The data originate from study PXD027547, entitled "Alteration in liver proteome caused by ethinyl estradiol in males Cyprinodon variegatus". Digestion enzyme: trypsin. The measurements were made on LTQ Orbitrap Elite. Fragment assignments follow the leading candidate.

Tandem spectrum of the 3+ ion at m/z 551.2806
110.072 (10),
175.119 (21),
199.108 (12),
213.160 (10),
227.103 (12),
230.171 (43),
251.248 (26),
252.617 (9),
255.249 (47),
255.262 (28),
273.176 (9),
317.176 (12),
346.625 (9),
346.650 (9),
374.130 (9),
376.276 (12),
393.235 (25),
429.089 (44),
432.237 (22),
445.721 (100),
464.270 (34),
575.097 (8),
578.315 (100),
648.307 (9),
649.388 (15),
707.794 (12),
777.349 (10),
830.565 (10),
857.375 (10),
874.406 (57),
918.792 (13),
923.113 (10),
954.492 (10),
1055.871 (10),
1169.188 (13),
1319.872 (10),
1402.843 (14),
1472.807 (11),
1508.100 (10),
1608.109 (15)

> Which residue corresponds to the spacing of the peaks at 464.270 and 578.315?
That is a gap of 114.045, so it matches asparagine (N) (residue mass 114.043).

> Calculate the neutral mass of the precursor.
Computed: 1650.820 Da. Method: (m/z − 1.00728) × 3.

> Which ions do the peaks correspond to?
y1 +R = 175.119 | y3 +WA = 432.237 | y5 +TD = 648.307 | y6 +E = 777.349 | y7 +P = 874.406 | b1 +(tmt)-Y = 393.235 | b2 +A = 464.270 | b3 +N = 578.315 | y7-NH3 = 857.375 | tag ion = 230.171

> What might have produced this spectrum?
{"(tmt)-YANVTPETDWAR": "99%"}